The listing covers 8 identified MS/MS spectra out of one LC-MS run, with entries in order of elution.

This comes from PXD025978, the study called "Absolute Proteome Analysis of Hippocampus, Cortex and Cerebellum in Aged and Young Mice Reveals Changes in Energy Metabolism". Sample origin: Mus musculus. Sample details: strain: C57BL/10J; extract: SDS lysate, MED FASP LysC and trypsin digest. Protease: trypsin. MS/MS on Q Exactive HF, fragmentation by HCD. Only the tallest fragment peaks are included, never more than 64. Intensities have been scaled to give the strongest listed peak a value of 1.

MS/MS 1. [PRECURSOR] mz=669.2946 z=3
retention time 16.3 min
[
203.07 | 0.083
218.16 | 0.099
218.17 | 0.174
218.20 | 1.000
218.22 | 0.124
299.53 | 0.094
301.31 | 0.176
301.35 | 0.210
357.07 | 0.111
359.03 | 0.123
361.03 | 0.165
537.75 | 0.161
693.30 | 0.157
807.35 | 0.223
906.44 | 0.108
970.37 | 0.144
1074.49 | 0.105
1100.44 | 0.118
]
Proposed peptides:
#1 DSEDNRQSPAVNSSDQEK, probability 0.90
Fragment annotation: y7 = 807.35, y10^2 = 537.75, y6 = 693.30, b10 = 1100.44, y10 = 1074.49, b2 = 203.07

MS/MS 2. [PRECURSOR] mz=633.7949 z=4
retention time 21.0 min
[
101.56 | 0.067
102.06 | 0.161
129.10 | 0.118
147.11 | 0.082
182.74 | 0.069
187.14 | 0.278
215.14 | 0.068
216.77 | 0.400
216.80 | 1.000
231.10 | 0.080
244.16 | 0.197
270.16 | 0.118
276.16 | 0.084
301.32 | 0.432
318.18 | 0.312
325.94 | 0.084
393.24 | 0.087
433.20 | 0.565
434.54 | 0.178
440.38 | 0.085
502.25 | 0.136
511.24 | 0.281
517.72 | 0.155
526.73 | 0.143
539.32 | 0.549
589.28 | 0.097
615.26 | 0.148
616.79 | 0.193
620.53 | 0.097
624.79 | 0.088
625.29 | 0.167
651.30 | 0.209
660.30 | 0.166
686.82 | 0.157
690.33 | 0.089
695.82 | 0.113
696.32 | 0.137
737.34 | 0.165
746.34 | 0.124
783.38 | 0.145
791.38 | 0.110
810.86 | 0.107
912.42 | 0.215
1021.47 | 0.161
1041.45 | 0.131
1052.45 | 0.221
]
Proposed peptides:
#1 KPRDGAHSGDPNSATEEDEPPTPK, probability 0.90
Fragment annotation: y5 = 539.32, b10^2 = 511.24, y8 = 912.42, b13-18^2 = 651.30, y2 = 244.16, b12^2 = 616.79, b13^2 = 660.30, b15-18^2 = 737.34, imm. E = 102.06, b10 = 1021.47, b14-18^2 = 686.82, y7 = 783.38, b14^2+i = 696.32, b10-18^2 = 502.25, b15^2 = 746.34, y1-18 = 129.10, y5^2 = 270.16, b14^2 = 695.82, b16^2 = 810.86, y1 = 147.11

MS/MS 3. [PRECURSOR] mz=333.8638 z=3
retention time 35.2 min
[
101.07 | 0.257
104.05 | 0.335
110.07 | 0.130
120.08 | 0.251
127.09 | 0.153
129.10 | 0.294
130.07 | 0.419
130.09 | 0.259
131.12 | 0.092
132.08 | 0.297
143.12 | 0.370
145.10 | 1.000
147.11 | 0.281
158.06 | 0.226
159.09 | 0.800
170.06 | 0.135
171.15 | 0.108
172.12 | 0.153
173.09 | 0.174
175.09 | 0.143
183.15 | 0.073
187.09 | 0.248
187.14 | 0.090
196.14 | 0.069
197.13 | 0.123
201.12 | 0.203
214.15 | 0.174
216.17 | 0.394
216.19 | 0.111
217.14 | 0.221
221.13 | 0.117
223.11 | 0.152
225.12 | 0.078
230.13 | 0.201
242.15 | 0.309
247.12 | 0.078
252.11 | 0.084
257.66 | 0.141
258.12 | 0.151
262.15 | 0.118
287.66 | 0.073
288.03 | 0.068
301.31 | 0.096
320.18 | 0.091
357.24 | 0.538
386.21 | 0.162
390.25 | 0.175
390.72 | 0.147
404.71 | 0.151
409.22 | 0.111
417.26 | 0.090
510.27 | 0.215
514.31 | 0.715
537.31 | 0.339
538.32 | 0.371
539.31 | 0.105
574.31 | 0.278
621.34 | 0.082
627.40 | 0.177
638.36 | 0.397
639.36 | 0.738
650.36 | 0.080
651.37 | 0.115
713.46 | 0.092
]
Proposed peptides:
#1 MLQIPNRK, probability 0.99
Fragment annotation: y4 = 514.31, imm. M = 104.05, y1-18 = 129.10, y1 = 147.11, y1-17 = 130.09, imm. Q = 101.07, a2 = 217.14, y5 = 627.40, y4^2 = 257.66, y3 = 417.26

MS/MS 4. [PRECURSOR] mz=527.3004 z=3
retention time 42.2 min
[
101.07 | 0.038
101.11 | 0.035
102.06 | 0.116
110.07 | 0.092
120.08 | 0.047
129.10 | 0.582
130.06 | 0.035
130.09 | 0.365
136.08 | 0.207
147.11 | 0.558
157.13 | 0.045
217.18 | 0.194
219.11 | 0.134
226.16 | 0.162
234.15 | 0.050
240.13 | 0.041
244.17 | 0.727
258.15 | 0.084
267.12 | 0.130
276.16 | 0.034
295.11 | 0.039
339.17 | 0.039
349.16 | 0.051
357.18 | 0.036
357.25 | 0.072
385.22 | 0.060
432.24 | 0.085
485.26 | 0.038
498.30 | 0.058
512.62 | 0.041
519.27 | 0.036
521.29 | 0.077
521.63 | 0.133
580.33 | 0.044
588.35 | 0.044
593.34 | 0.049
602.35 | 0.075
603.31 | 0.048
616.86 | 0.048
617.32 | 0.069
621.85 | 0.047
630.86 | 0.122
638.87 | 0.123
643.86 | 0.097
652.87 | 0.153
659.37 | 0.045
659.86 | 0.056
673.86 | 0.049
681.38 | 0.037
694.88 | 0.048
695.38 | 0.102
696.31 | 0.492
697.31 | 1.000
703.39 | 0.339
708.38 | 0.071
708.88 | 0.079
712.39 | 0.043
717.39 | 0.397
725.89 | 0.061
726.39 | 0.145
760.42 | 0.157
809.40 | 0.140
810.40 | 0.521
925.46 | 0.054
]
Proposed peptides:
#1 RVEILARYTTTEK, probability 0.99
Fragment annotation: y1-18 = 129.10, y1 = 147.11, b12^2 = 717.39, y1-17 = 130.09, y12-18^2 = 703.39, imm. Y = 136.08, b11^2 = 652.87, precursor-17^3 = 521.63, imm. E = 102.06, b11-18^2 = 643.86, y2-18 = 258.15, b12-17^2 = 708.88, precursor-18^3 = 521.29, b10^2 = 602.35, b12-18^2 = 708.38, b3 = 385.22, b4 = 498.30, b10-18^2 = 593.34, b2-17^2 = 120.08, y12^2 = 712.39, y8^2 = 485.26, imm. K = 101.11, y2 = 276.16

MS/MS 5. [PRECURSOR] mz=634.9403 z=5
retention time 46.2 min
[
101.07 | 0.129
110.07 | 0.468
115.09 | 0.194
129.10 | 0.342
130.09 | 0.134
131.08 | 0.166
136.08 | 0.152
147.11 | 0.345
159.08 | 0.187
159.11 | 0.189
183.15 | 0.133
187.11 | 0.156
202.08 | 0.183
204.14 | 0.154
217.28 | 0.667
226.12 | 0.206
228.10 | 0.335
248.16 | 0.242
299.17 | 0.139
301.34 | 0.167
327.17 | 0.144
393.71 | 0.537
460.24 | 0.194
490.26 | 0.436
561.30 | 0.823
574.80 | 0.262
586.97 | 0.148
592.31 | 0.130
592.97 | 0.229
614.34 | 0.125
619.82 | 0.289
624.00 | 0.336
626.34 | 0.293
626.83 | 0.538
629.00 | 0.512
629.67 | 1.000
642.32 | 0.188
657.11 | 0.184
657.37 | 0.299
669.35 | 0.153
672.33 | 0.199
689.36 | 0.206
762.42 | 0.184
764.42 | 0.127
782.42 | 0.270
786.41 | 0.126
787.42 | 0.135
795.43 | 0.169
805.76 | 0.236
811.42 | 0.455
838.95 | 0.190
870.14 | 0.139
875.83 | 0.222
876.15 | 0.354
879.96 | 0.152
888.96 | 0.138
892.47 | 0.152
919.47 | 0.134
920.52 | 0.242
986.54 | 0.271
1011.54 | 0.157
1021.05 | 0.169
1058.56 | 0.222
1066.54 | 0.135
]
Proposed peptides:
#1 ASSVNSPLGNKPQTLSPSHRAIAAPQAGANTK, probability 0.90
Fragment annotation: y6 = 561.30, y8^2 = 393.71, imm. H = 110.07, y5 = 490.26, y1 = 147.11, y1-18 = 129.10, b3-18 = 228.10, y13-17^2 = 626.34, y2 = 248.16, y24^3 = 805.76, y21^2 = 1058.56, y7 = 689.36, y7-17 = 672.33, y17^2 = 838.95, b2 = 159.08, y16^2 = 795.43, a2 = 131.08, b4-18 = 327.17, y1-17 = 130.09, imm. Q = 101.07, y8 = 786.41

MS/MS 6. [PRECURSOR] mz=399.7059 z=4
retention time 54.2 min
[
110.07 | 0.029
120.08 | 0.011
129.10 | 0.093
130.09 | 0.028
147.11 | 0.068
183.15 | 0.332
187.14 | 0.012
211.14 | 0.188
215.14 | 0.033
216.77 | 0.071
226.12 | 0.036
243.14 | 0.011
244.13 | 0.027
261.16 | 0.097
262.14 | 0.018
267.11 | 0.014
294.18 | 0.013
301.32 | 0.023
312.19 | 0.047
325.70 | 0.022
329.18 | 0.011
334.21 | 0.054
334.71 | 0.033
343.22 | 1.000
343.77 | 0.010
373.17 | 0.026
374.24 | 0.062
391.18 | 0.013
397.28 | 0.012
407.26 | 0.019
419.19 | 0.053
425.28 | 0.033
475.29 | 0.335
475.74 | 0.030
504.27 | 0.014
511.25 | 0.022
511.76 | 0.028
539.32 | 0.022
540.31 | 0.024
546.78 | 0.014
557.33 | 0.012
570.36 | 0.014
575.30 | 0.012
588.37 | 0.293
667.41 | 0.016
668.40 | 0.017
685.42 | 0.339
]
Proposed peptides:
#1 HEGLERDLAALEDK, probability 0.90
Fragment annotation: y1-18 = 129.10, y1 = 147.11, b7^2 = 419.19, b8^2 = 475.74, imm. H = 110.07, y1-17 = 130.09, y2-18 = 244.13, y3-18 = 373.17, b9^2 = 511.25, y2 = 262.14, y4 = 504.27, b10^2 = 546.78, b2 = 267.11, y3 = 391.18, y5 = 575.30

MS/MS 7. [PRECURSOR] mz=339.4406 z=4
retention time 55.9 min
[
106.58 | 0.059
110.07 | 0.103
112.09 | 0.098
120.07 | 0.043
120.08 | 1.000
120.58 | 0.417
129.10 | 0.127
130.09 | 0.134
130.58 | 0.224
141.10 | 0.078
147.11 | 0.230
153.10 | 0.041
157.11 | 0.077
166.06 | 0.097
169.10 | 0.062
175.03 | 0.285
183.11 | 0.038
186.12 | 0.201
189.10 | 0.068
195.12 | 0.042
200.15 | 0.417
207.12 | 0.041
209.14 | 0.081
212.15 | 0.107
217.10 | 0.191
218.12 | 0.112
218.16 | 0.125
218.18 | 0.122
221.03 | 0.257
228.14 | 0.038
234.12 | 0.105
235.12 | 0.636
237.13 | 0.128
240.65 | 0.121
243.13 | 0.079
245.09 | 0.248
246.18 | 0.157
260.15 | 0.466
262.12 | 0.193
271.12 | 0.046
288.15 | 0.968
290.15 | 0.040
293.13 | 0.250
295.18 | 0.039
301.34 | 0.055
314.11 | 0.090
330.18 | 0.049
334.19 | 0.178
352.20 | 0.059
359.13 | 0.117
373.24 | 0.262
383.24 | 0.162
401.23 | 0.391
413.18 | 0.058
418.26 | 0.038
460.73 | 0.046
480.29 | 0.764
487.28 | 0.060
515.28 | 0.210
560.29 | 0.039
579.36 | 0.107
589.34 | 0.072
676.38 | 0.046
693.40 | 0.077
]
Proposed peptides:
#1 RMLNFNVPHVK, probability 0.99
Fragment annotation: imm. F = 120.08, b2 = 288.15, y4 = 480.29, PH internal = 235.12, a2 = 260.15, b3 = 401.23, a3 = 373.24, y1 = 147.11, b4 = 515.28, NF internal = 262.12, VPH internal = 334.19, y3 = 383.24, y2 = 246.18, y1-17 = 130.09, HV internal = 237.13, y1-18 = 129.10, y4^2 = 240.65, y5 = 579.36, NF-28 internal = 234.12, imm. H = 110.07, imm. R-17 = 112.09, HV-28 internal = 209.14, y6 = 693.40, a4 = 487.28, y6-17 = 676.38, b2-17 = 271.12, PH-28 internal = 207.12, LN internal = 228.14

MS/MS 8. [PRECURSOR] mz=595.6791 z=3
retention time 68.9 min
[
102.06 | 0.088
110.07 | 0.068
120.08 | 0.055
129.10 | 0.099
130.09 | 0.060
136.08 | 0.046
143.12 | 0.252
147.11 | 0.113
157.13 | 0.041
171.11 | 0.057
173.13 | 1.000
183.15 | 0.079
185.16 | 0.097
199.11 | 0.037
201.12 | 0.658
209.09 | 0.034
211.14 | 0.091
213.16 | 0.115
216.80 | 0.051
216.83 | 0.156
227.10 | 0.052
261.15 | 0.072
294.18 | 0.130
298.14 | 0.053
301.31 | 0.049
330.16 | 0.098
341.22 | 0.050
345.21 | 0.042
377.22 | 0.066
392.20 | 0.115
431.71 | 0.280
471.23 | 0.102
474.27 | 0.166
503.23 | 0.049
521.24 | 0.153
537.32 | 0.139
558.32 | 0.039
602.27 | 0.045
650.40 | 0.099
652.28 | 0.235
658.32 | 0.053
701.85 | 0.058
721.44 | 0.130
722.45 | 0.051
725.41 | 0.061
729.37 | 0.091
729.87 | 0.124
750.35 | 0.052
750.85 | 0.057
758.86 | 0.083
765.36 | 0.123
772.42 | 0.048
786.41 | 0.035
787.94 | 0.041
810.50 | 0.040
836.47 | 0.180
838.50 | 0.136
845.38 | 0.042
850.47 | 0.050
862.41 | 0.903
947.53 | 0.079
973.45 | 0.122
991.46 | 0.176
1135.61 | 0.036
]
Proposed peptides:
#1 IPIRWTAPEAIAYRK, probability 0.99
Fragment annotation: y14^2 = 836.47, y8^2 = 474.27, y4 = 537.32, b7 = 838.50, y6 = 721.44, y1 = 147.11, y1-18 = 129.10, y5 = 650.40, b2 = 211.14, imm. E = 102.06, a2 = 183.15, y8 = 947.53, y1-17 = 130.09, y7 = 850.47, imm. Y = 136.08, y13^2 = 787.94, a7 = 810.50
Likely interfering peptide: SLEPLMEMNK, charge 2, m/z 596.29; its peaks: b2 = 201.12, y2 = 261.15, b3 = 330.16, y3 = 392.20, y4 = 521.24, y5 = 652.28, y6 = 765.36, y7 = 862.41, y8 = 991.46